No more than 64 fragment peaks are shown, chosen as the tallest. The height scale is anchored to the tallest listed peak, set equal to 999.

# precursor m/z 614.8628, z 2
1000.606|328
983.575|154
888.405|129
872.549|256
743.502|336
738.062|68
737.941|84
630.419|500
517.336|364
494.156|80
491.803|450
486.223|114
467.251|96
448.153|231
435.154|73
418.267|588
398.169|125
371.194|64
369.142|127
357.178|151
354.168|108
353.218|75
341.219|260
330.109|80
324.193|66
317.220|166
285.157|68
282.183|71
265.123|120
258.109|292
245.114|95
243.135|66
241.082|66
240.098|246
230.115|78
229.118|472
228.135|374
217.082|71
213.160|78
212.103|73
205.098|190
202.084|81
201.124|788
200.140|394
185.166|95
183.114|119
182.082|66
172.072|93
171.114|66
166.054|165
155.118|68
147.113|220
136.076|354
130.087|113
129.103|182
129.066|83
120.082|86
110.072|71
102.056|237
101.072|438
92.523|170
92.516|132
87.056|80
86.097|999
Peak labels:
y1 +K 147.113
y3 +GI 317.220
y4 +T 418.267
y5 +V 517.336
y6 +L 630.419
y7 +I 743.502
y8 +E 872.549
y9 +Q 1000.606
b2 +VE 229.118
b3 +Q 357.178
b4 +E 486.223
y1-H2O 129.103
y1-NH3 130.087
y9-NH3 983.575
y9-H2O^2+ 491.803
a2 201.124
internal-GI 171.114
internal-LV-CO 185.166
internal-LV 213.160
internal-EQ-CO 230.115
internal-EQ-H2O 240.098
internal-EI 243.135
internal-EQ 258.109
internal-QEI 371.194
imm(L/I) 86.097
imm(Q) 101.072
imm(E) 102.056
Likeliest peptide: VEQEILVTGIK [high, 99%]
PTMs: none
Molecular formula: C55H97N13O18
Calculated mass: 1227.7075 Da
Mass error: +2.9 ppm
Bond coverage: 8 of 10
Order not shown by the fragments: V1-E2, G9-I10

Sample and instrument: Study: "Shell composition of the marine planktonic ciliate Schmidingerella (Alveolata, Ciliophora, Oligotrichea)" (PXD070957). The sample: organism: Schmidingerella; strain: SPMC 176; material: shells; medium: artificial seawater with f/2 medium, fed Heterocapsa triquetra and Isochrysis galbana; extract: proteinase K then trypsin digest. The protease used was trypsin. Run on Q Exactive, fragmented with HCD.